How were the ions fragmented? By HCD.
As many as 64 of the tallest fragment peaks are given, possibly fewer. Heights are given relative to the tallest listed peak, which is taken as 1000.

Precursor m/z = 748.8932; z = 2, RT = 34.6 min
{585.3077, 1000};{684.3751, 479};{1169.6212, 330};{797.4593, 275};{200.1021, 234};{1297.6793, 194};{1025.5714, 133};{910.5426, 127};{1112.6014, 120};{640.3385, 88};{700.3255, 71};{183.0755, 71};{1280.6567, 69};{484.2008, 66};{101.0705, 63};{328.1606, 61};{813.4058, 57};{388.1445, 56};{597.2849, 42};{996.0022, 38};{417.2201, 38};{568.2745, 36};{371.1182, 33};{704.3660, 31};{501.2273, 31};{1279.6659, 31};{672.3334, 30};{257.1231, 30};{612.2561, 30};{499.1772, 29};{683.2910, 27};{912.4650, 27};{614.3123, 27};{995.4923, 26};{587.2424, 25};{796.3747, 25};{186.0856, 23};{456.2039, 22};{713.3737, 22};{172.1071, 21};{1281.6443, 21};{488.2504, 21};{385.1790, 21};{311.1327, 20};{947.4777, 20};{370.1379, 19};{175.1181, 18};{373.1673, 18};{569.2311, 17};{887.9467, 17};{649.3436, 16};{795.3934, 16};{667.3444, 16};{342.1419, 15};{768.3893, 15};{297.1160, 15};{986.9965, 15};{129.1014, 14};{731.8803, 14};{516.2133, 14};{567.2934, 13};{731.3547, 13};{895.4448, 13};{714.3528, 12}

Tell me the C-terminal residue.
Arginine [R].

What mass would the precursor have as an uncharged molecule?
(m/z − 1.00728) × 2 = 1495.772 Da.

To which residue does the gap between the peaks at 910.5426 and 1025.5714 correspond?
The gap equals 115.0288 and corresponds to aspartate (D), which has a residue mass of 115.0269.

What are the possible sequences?
AQQGSDLIVPAGGQR (99%)

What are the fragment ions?
Imm-Q at 101.0705, a2 at 172.1071, y1 at 175.1181, b2-NH3 at 183.0755, QG internal at 186.0856, b2 at 200.1021, QQ internal at 257.1231, b3-NH3 at 311.1327, b3 at 328.1606, GSDL internal at 373.1673, b4 at 385.1790, QGSD internal at 388.1445, y4 at 417.2201, y5 at 488.2504, b6-H2O at 569.2311, y6 at 585.3077, b6 at 587.2424, y13-H2O++ at 640.3385, y13++ at 649.3436, y7-NH3 at 667.3444, b7-NH3 at 683.2910, y7 at 684.3751, b7 at 700.3255, y14-H2O++ at 704.3660, y14++ at 713.3737, b8-H2O at 795.3934, b8-NH3 at 796.3747, y8 at 797.4593, b8 at 813.4058, b9-NH3 at 895.4448, y9 at 910.5426, y10 at 1025.5714, y11 at 1112.6014, y12 at 1169.6212, y13-H2O at 1279.6659, y13-NH3 at 1280.6567, y13 at 1297.6793

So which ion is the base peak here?
The peak at m/z 585.3077 is y6: the last 6 residues (PAGGQR), charge 1+.

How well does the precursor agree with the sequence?
The computed m/z is 748.8944; the error is therefore -1.6 ppm.